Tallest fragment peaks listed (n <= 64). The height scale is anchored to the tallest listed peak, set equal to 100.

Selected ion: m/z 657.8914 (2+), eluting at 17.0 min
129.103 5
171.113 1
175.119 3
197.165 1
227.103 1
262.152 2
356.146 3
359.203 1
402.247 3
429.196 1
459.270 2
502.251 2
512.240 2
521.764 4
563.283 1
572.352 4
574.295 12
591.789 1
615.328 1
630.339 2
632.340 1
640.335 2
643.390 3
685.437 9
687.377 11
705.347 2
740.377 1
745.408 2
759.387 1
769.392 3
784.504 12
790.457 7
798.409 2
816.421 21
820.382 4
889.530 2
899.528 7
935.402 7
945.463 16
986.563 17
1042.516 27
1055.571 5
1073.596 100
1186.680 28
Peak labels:
175.119 y1 +R
459.270 y4 +VAN
572.352 y5 +I
685.437 y6 +I
784.504 y7 +V
899.528 y8 +D
986.563 y9 +S
1073.596 y10 +S
1186.680 y11 +I
171.113 VA internal
Peptide: KISSDVIIVANR (99%)
Modified residues: none
Theoretical neutral mass: 1313.7667 Da
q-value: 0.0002
Protein match: 40S ribosomal protein S7 (PPAR00522_LOCUS22298, A0A7S0YU64)
Residues: 86-97
Precursor neutral mass: 1313.768 Da
Order not fixed by the main ion series: V9-N11

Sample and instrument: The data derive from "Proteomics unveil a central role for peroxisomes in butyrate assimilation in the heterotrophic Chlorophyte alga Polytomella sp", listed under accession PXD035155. The sample material stems from Polytomella sp. SAG 198.80. The sample: strain: SAG 198.80; material: cells; medium: HAP medium with acetate (1 gC/L); time: exponential growth phase. Enzyme: trypsin. Run on Q Exactive HF.